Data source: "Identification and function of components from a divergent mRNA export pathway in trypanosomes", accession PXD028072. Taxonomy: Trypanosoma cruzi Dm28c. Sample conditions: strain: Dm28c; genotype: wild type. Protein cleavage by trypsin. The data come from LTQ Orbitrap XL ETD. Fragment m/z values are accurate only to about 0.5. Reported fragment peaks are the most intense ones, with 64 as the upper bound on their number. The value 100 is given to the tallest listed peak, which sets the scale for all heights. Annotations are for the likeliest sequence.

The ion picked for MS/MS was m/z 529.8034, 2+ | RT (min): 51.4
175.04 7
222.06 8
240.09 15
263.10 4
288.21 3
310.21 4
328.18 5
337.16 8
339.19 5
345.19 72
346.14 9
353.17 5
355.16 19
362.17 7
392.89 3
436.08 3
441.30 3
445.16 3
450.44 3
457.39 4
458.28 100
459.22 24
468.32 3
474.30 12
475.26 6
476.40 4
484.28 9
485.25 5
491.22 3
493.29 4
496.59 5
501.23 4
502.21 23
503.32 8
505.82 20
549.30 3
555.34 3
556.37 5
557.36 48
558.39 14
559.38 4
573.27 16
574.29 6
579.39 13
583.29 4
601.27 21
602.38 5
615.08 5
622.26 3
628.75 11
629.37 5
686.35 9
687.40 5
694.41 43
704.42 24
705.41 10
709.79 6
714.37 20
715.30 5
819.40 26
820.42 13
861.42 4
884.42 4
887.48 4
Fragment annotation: y1 +R (175.04) | y2 +I (288.21) | y3 +G (345.19) | y4 +I (458.28) | y5 +V (557.36) | y6 +F (704.42) | y7 +D (819.40) | b2 +[Gln->pyro-Glu]-QK (240.09) | b3 +D (355.16) | b4 +F (502.21) | b5 +V (601.27) | b6 +I (714.37) | b8 +GI (884.42) | y3-17 (328.18) | y4-17 (441.30) | b2-18 (222.06) | b3-18 (337.16) | b4-18 (484.28) | b5-18 (583.29) | a5 (573.27) | y8(2+) or a4 (474.30) | a6 or y6-18 (686.35) | y4 isotope (459.22) | b4 isotope (503.32) | y5 isotope (558.39) | b5 isotope (602.38) | y6 isotope (705.41) | b6 isotope (715.30) | y7 isotope (820.42)
ID: [Gln->pyro-Glu]-QKDFVIGIR
Confidence in the match: near certain, 99%
Formula: C49H79N13O13; Theoretical neutral mass: 1057.5920 Da; Precursor mass error: +0.2 ppm; Organism: Trypanosoma cruzi; Neutral mass: 1057.592 Da; Order not shown by the fragments: Q1-K2